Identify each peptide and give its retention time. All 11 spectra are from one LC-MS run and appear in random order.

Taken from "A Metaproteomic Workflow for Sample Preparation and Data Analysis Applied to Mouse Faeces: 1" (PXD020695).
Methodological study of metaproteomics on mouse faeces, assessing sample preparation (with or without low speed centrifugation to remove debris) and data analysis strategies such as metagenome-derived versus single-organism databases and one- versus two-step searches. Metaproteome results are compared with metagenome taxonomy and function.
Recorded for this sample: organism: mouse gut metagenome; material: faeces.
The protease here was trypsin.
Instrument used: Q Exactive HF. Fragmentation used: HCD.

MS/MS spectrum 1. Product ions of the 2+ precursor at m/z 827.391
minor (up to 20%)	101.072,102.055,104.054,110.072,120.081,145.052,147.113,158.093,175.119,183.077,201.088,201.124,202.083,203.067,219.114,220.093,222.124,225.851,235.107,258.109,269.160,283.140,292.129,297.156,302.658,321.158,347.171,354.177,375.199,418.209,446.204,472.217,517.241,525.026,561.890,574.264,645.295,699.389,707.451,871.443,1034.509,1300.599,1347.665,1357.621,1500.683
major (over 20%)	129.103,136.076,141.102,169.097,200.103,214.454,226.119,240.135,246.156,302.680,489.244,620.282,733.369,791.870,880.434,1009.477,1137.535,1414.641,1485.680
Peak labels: immonium Q 101.072, immonium E 102.055, immonium M 104.054, immonium F 120.081, immonium Y 136.076, a2 141.102, y1-NH3 158.093, b2 169.097, y1 175.119, internal EA-H2O 183.077, internal EA 201.088, b3-H2O 222.124, internal PAG 226.119, b3 240.135, y2 246.156, internal QE 258.109, a4 269.160, internal PAGG 283.140, internal YQ 292.129, b4 297.156, b5 354.177, y3 375.199, internal PAGGY 446.204, y4-NH3 472.217, y4 489.244, b6 517.241, internal PAGGYQ 574.264, y5 620.282, b7 645.295, y6 733.369, y14(2+) 791.870, y7 880.434, y8 1009.477, y9 1137.535, y10 1300.599, y11 1357.621, y12 1414.641, y13 1485.680
Leading candidate: APAGGYQEFLMNEAR
Probability: 0.99
Lower-ranked matches: none in contention
RT (min): 72.3

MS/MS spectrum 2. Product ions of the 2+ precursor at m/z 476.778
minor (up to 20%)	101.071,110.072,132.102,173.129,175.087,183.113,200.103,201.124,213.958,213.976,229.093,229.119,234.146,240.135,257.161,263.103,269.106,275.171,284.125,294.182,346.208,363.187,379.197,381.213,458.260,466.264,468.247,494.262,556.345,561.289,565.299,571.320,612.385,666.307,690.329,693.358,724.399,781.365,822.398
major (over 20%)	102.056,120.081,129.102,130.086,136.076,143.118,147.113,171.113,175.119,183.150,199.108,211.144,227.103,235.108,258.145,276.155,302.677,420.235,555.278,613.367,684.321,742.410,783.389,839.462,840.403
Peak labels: immonium Q 101.071, immonium E 102.056, y1-H2O 129.102, y1-NH3 130.086, y1 147.113, a2 183.150, b2 211.144, y2-H2O 257.161, y2-NH3 258.145, y2 275.171, internal PEG 284.125, y3 346.208, b4-H2O 379.197, y8(2+) 420.235, a5 466.264, b5 494.262, y5 556.345, internal PEGPLA 565.299, y6 613.367, y7-H2O 724.399, y7 742.410, y8 839.462
Leading candidate: IPEGPLAQK
Probability: 0.99
Lower-ranked matches: none in contention
RT (min): 25.1

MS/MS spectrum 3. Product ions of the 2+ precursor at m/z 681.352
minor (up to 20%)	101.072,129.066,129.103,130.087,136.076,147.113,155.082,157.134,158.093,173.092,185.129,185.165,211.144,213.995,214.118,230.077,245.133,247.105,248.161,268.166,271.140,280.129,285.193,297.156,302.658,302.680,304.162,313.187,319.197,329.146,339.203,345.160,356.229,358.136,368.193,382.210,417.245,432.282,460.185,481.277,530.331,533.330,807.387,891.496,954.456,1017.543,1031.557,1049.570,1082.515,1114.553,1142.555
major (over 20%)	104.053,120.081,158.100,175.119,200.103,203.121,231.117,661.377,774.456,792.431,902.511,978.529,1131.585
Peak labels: immonium Q 101.072, immonium M 104.053, y1-NH3 158.093, y1 175.119, a2 203.121, internal VN 214.118, internal ND 230.077, b2 231.117, internal LM 245.133, y2 304.162, internal VND 329.146, b3 345.160, internal NDQ 358.136, y3 417.245, b4 460.185, y4 530.331, y5 661.377, y6 774.456, y7 902.511, y8 1017.543, y9-NH3 1114.553, y9 1131.585
Leading candidate: MVNDQLMLLER
Probability: 0.99
Lower-ranked matches: none in contention
RT (min): 75.7

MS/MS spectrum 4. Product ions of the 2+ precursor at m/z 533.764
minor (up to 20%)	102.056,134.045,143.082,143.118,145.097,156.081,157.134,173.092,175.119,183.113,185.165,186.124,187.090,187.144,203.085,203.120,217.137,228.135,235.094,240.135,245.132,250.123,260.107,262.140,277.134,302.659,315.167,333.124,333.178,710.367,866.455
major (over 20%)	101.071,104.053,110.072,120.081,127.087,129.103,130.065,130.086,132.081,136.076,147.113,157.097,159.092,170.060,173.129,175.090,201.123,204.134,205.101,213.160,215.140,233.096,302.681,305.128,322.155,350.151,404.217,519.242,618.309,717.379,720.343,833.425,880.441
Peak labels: immonium E 102.056, y1-H2O 129.103, y1-NH3 130.086, immonium Y 136.076, y1 147.113, immonium W 159.092, y2-H2O 186.124, y2 204.134, y3-H2O 315.167, a2 322.155, y3 333.178, b2 350.151, y4 404.217, y5 519.242, y6 618.309, y7 717.379, y8 880.441
Leading candidate: WYVVDAEGK
Probability: 0.99
Lower-ranked matches: none in contention
RT (min): 44.2

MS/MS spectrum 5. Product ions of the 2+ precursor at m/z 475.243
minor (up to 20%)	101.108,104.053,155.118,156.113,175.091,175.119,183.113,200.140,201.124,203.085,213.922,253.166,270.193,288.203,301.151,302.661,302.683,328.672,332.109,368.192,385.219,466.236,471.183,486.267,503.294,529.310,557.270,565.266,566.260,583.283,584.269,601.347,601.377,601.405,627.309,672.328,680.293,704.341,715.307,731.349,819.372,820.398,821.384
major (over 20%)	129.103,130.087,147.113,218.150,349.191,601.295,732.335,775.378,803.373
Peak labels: immonium K 101.108, immonium M 104.053, y1-H2O 129.103, y1-NH3 130.087, y1 147.113, internal MA-CO 175.091, y2-H2O 200.140, y2-NH3 201.124, internal MA 203.085, y2 218.150, b2-NH3 253.166, b2 270.193, b5(2+) 301.151, internal DTD 332.109, y3 349.191, b3-NH3 368.192, b3 385.219, prec-H2O(2+) 466.236, b4 486.267, y5 565.266, b5-H2O 583.283, b5-NH3 584.269, b5 601.295, y6 680.293, a6 704.341, b6-NH3 715.307, b6 732.335, a7 775.378, b7 803.373, y7-NH3 819.372
Leading candidate: IRDTDMAK
Probability: 0.99
Lower-ranked matches: none in contention
RT (min): 8.0

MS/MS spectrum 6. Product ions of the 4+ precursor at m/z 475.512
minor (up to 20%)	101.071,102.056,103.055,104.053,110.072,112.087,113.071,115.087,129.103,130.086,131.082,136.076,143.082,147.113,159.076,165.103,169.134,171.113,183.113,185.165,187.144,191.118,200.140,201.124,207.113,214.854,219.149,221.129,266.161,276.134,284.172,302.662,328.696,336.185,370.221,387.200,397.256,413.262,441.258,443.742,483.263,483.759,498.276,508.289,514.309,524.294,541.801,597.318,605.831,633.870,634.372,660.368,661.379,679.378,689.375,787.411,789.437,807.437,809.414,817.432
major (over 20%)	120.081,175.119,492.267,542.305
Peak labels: immonium Q 101.071, immonium E 102.056, immonium R-NH3 112.087, b2-NH3(2+) 120.081, y1 175.119, internal FQ 276.134, y5(2+) 328.696, b7-H2O(2+) 336.185, b4 370.221, y3 387.200, a5 413.262, b5 441.258, y7(2+) 443.742, y8-H2O(2+) 483.263, y8-NH3(2+) 483.759, y8(2+) 492.267, b10-H2O(2+) 498.276, a6 514.309, b6-H2O 524.294, y9(2+) 541.801, b6 542.305, y10-NH3(2+) 597.318, y10(2+) 605.831, a7 661.379, b7 689.375, a8 789.437, b8 817.432
Leading candidate: RVGGATFQVPTEIRPDR
Probability: 0.99
Lower-ranked matches: none in contention
RT (min): 47.6

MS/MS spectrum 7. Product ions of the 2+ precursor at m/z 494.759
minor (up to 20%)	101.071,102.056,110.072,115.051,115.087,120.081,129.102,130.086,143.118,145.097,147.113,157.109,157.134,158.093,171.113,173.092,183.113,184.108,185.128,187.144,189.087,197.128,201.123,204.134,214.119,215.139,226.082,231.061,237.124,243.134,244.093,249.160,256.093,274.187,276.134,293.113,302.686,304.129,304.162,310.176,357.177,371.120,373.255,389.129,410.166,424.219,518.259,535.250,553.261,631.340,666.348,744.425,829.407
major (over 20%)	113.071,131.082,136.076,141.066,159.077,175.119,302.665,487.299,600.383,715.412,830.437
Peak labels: a2 131.082, b2-H2O 141.066, y1-H2O 157.109, y1-NH3 158.093, b2 159.077, y1 175.119, internal NV 214.119, internal DD 231.061, b3-H2O 256.093, y2 274.187, b4-H2O 371.120, y3 373.255, b4 389.129, y4 487.299, y5 600.383, y6 715.412, y7 830.437
Leading candidate: GTDDLNVVR
Probability: 0.99
Lower-ranked matches: none in contention
RT (min): 23.3

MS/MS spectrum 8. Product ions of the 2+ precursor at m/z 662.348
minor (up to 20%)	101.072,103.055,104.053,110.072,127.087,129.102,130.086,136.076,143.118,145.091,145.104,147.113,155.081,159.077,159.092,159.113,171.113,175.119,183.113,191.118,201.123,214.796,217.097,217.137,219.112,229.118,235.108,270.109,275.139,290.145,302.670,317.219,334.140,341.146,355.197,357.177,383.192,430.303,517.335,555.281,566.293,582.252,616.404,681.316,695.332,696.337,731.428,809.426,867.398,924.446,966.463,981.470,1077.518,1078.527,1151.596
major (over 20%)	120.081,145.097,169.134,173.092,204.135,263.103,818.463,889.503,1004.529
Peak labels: immonium F 120.081, y1-H2O 129.102, y1-NH3 130.086, internal LG-CO 143.118, a2 145.097, y1 147.113, b2-H2O 155.081, internal AS 159.077, internal LG 171.113, b2 173.092, internal SL-H2O 183.113, internal AF-CO 191.118, internal SL 201.123, y2 204.135, internal AF 219.112, internal FD-CO 235.108, internal FD 263.103, y3 317.219, internal AFD 334.140, y4 430.303, y5 517.335, y6 616.404, y7 731.428, y8 818.463, y9 889.503, y10 1004.529, y11 1151.596
Leading candidate: TAFDASDVSLLGK
Probability: 0.99
Lower-ranked matches: none in contention
RT (min): 72.3

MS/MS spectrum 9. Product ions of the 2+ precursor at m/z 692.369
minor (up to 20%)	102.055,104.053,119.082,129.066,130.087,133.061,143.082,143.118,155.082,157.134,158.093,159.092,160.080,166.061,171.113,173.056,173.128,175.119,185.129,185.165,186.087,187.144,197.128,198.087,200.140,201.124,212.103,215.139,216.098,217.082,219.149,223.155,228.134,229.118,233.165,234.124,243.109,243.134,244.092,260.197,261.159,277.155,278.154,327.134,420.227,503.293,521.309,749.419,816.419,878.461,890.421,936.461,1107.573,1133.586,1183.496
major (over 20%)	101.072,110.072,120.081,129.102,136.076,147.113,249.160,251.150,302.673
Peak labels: immonium Q 101.072, immonium E 102.055, immonium F 120.081, y1-H2O 129.102, y1-NH3 130.087, immonium Y 136.076, y1 147.113, a2 249.160, y2 260.197, b2 277.155, y4 521.309, y6 749.419, y7 878.461, y9 1107.573
Leading candidate: YLTQEEVNFLK
Probability: 0.90
Lower-ranked matches: none in contention
RT (min): 70.9

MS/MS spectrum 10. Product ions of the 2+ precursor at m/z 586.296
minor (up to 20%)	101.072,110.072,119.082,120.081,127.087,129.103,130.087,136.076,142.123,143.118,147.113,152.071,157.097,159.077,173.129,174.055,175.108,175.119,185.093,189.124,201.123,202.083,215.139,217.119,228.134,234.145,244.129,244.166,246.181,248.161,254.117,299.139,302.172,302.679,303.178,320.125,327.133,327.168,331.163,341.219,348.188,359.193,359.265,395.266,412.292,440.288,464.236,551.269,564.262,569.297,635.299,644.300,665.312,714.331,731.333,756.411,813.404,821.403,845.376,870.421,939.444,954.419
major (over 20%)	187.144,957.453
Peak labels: y1-H2O 129.103, y1-NH3 130.087, immonium Y 136.076, y1 147.113, internal GV 157.097, internal IS-CO 173.129, a2 187.144, internal IS 201.123, b2 215.139, internal SGV 244.129, y2 248.161, b3 302.172, b4 359.193, y4 464.236, y5 551.269, y6 714.331, y7 813.404, y8 870.421, y9-H2O 939.444, y9 957.453
Leading candidate: TISGVYSSETK
Probability: 0.99
Lower-ranked matches: none in contention
RT (min): 17.7

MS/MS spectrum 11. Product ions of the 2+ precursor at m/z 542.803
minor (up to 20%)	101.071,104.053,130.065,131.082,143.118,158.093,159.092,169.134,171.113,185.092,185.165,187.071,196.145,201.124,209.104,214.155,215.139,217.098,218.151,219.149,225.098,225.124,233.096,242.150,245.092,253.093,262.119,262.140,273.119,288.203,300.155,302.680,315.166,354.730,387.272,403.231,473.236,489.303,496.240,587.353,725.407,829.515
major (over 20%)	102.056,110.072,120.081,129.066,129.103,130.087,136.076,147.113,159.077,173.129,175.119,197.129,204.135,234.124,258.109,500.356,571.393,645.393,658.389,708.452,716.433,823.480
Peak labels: immonium H 110.072, immonium F 120.081, y1-NH3 158.093, y1 175.119, a2 234.124, b2-NH3 245.092, b2 262.119, y2 288.203, y6(2+) 354.730, y3 387.272, y4 500.356, y5 571.393, y6 708.452, y7 823.480
Leading candidate: NFDHALVLR
Probability: 0.90
Lower-ranked matches: none in contention
RT (min): 40.0